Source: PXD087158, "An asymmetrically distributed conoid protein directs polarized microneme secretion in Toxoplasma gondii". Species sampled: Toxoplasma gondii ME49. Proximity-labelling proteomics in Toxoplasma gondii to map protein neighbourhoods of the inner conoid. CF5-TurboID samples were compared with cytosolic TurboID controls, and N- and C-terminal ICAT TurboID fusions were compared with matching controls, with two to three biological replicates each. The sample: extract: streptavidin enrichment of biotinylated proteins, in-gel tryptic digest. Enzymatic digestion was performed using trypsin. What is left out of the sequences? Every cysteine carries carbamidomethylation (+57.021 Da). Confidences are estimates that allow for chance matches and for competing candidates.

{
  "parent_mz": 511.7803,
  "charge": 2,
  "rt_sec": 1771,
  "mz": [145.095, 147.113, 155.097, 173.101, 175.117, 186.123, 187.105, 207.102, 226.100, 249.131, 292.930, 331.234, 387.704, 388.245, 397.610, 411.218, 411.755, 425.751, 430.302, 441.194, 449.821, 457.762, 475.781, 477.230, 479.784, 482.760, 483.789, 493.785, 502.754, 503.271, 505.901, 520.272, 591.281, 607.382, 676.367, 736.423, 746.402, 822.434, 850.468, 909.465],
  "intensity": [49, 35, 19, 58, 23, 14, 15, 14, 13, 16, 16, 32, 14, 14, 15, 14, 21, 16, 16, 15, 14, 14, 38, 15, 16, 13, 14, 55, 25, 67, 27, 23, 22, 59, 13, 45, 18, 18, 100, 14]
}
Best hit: ATNELYAIK
Confidence in the match: 99%
Modifications: none
Calculated monoisotopic mass: 1021.5444 Da
Precursor mass error: +1.6 ppm
Intensity explained: 37%
Backbone bonds with an ion: 5 of 8
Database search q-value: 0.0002
Taxon: Toxoplasma gondii
Neutral mass: 1021.546 Da
Identified fragments:
m/z 850.468: y7
m/z 503.271: precursor-NH3^2+
m/z 607.382: y5
m/z 145.095: a2
m/z 736.423: y6
m/z 147.113: y1
m/z 331.234: y3